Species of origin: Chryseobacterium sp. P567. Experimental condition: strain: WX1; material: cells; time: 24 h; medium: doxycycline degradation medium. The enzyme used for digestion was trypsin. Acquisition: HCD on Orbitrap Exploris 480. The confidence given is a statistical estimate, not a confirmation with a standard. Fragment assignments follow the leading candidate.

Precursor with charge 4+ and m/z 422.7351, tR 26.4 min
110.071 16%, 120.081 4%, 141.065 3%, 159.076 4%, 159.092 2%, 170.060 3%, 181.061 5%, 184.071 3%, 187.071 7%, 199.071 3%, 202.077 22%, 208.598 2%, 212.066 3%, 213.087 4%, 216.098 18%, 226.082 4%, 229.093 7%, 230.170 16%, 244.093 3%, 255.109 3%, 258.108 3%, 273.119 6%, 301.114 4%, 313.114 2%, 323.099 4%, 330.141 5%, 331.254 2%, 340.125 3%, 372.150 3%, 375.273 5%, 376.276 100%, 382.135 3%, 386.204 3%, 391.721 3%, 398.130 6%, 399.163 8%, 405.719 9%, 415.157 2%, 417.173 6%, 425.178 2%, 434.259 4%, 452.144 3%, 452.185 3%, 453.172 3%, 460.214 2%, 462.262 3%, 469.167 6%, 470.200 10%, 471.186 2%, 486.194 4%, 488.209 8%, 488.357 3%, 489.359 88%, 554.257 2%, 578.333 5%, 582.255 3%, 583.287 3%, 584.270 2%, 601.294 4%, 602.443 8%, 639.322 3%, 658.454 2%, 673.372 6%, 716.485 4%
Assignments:
m/z 376.276: y1 +K(tmt)
m/z 489.359: y2 +L
m/z 602.443: y3 +L
m/z 716.485: y4 +N
m/z 216.098: b2 +SQ
m/z 330.141: b3 +N
m/z 417.173: b4 +S
m/z 488.209: b5 +A
m/z 601.294: b6 +L
m/z 199.071: b2-17
m/z 313.114: b3-17
m/z 399.163: b4-18
m/z 470.200: b5-18
m/z 471.186: b5-17
m/z 583.287: b6-18
m/z 584.270: b6-17
m/z 460.214: a5
m/z 141.065: int SA-18
m/z 159.076: int SA
m/z 187.071: int GE
m/z 226.082: int EN-18
m/z 229.093: int NN
m/z 244.093: int EN
m/z 255.109: int NSA-18
m/z 258.108: int AGE
m/z 273.119: int NSA
m/z 301.114: int GEN
m/z 372.150: int AGEN
m/z 386.204: int NSAL
m/z 415.157: int GENN
m/z 230.170: whole tag
Peptide: SQNSALAGENNLLK(tmt)
Probability correct: 99%
Modified residues: a TMT 6/10/11-plex tag on K14 | Chemical formula: C68[13C]4H123N20[15N]O25 | Cleavages seen: 9 of 13 | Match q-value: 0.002 | Neutral mass: 1686.911 Da